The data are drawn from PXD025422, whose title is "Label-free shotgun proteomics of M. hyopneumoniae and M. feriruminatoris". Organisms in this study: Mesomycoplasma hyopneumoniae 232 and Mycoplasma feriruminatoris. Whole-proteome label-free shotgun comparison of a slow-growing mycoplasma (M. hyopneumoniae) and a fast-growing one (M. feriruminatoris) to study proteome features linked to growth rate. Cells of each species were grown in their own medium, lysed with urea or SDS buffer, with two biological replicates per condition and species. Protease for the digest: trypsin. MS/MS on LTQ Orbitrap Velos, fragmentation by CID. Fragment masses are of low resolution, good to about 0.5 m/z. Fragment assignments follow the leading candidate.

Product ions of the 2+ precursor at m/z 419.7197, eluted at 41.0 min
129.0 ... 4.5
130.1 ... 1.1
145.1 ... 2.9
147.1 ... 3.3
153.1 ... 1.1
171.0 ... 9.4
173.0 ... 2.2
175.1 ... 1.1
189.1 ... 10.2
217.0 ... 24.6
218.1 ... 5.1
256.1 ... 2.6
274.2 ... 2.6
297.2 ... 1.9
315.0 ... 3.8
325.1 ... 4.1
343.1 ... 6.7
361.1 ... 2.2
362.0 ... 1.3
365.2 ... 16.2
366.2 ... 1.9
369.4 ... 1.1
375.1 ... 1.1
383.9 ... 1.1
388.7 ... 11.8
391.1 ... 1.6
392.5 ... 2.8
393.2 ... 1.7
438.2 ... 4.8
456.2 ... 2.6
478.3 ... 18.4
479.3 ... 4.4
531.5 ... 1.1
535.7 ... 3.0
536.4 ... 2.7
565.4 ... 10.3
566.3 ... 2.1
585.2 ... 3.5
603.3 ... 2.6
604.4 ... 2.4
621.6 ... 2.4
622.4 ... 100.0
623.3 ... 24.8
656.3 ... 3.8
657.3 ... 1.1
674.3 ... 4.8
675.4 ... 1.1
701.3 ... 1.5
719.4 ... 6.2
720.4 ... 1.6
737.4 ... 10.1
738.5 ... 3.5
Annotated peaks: 147.1 [y1], 218.1 [y2], 365.2 [y3], 478.3 [y4], 565.4 [y5], 622.4 [y6], 737.4 [y7], 217.0 [b2], 274.2 [b3], 361.1 [b4], 129.0 [y1-H2O], 719.4 [y7-H2O], 256.1 [b3-H2O], 343.1 [b4-H2O], 456.2 [b5-H2O], 603.3 [b6-H2O], 674.3 [b7-H2O], 189.1 [a2], 366.2 [y3 isotope], 479.3 [y4 isotope], 566.3 [y5 isotope], 623.3 [y6 isotope], 675.4 [b7-H2O isotope], 738.5 [y7 isotope]
Call: TDGSIFAK
Certainty: 99%
Elemental formula: C37H59N9O13; Calculated monoisotopic mass: 837.4232 Da; Error: +1.9 ppm; Explained intensity: 78%; Backbone bonds with an ion: 7 of 7; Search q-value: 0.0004; Protein match: DNA-directed RNA polymerase subunit alpha (rpoA, Q601I9); Species: Mesomycoplasma hyopneumoniae; Measured neutral mass: 837.425 Da; Stretches of unproven order: none